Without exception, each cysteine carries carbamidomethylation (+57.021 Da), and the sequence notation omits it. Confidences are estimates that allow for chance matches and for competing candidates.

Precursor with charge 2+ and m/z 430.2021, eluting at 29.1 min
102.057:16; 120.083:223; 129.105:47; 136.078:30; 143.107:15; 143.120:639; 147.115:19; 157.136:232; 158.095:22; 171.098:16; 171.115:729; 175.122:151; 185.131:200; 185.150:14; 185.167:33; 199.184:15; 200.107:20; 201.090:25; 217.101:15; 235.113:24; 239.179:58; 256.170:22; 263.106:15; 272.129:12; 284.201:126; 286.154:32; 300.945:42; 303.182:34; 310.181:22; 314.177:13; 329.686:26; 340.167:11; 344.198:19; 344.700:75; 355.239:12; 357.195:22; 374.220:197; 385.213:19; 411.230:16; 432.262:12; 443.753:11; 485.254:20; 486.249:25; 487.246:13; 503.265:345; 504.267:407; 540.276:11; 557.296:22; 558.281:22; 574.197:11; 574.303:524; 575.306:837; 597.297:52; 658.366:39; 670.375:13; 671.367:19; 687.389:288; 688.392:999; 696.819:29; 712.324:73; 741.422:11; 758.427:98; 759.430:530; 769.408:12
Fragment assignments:
- 120.083: imm(F)
- 712.324: y6
- 597.297: y5
- 129.105: y1-H2O
- 136.078: imm(Y)
- 235.113: a2
- 310.181: y2
- 147.115: y1
- 411.230: y3
- 102.057: imm(E)
- 263.106: b2
- 540.276: y4
Call: FDGETYK - 0.90
PTMs: none | Theoretical neutral mass: 858.3759 Da | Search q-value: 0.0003 | Protein match: Adenylosuccinate synthetase (purA, A0A1D2LGJ9) | Observed mass: 858.390 Da | Residues whose order the peaks leave open: none
Apparently also in the isolation window: VALAEAQR, charge 2, m/z 429.25; its peaks: b2 171.115, y1 175.122, b3 284.201, y2 303.182, b4 355.239, y3 374.220, y4 503.265, y5 574.303, y6 687.389, y7 758.427

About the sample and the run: Recorded for this sample: material: bacterial cells; medium: meat simulation medium; time: exponential growth phase. The digesting enzyme was trypsin. Acquisition details: instrument Q Exactive HF-X, fragmentation HCD.